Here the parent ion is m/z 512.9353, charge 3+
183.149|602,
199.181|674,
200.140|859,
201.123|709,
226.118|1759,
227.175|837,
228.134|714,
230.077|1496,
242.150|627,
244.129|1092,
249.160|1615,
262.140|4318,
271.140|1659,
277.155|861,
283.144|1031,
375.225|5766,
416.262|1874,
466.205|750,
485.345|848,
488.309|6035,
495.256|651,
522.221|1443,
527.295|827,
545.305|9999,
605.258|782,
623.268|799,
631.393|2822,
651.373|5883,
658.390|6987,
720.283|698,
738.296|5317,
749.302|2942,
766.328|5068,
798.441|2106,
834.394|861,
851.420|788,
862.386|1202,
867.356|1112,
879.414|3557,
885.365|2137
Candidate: WNHVNDLIEQIR
Estimated confidence: fairly high, 90%
Also possible: none found
Modifications: none; Formula: C68H105N21O20; Error: -0.3 ppm; Matched intensity: 38%; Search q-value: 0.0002; Protein: Translation initiation factor eIF2B subunit beta (GCD7, P32502); Position in protein: 57-68; Protein's organism: Saccharomyces cerevisiae; Stretches of unproven order: W1-D6, Q10-R12
Ion assignments:
| m/z | ion |
|---|---|
| 416.262 | y3+ |
| 466.205 | internal-HVND |
| 527.295 | y4-H2O+ |
| 545.305 | y4+ |
| 658.390 | y5+ |
| 749.302 | b6-NH3+ |
| 766.328 | b6+ |
| 851.420 | a7+ |
| 862.386 | b7-NH3+ |
| 879.414 | b7+ |

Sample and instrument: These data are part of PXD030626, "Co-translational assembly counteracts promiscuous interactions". Origin (species): Saccharomyces cerevisiae. The sample: material: affinity pull-down eluate. The digesting enzyme was trypsin. The mass spectrometer was Orbitrap Fusion Lumos. Note that fragments of known charge are reported as if singly charged.